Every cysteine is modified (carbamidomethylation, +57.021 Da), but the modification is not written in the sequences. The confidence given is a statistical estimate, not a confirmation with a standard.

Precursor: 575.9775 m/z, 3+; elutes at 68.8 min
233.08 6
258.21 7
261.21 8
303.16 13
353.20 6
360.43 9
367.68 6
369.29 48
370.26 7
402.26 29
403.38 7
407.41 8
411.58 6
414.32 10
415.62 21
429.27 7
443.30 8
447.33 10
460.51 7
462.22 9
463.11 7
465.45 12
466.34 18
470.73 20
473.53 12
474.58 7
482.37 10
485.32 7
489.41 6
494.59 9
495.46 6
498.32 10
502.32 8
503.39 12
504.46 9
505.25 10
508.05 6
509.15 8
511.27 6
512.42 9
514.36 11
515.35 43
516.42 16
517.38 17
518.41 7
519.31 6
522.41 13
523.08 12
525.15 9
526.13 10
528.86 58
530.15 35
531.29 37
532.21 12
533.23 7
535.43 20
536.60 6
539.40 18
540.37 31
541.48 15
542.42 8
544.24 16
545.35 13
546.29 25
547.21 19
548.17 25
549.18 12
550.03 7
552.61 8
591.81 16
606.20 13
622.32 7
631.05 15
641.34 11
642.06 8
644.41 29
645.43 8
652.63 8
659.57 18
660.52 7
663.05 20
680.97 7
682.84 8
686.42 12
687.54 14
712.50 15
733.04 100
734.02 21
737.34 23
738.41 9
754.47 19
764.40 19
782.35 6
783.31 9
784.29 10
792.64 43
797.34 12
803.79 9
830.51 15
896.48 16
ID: AAPLLSDEVWEIVQR, 99%
Modifications: none; Calculated mass: 1724.9097 Da; Share of listed intensity explained: 25%; Backbone bonds with an ion: 10 of 14; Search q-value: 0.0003; Source protein: Ribonucleoside-diphosphate reductase (TCDM_04552, V5DH46); Position in protein: 117-131; Protein's organism: Trypanosoma cruzi; Measured neutral mass: 1724.911 Da; Order not fixed by the main ion series: P3-L4, S6-D7, Q14-R15
Peak labels: 792.64 y13++, 515.35 y4, 530.15 y8++, 402.26 y3, 644.41 y5, 663.05 b12++, 466.34 b5, 896.48 b9, 516.42 y4 isotope, 712.50 b13++, 830.51 y6, 631.05 y10++, 687.54 y11++, 303.16 y2, 465.45 y7++, 797.34 b8, 645.43 y5 isotope, 403.38 y3 isotope, 353.20 b4

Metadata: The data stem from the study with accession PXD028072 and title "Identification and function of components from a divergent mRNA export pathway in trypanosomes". Material from Trypanosoma cruzi Dm28c was analysed. Recorded for this sample: strain: Dm28c; treatment: pull-down bait TcSub2. Proteolysis: trypsin. For these measurements the instrument was LTQ Orbitrap XL ETD. Fragment masses are of low resolution, good to about 0.5 m/z.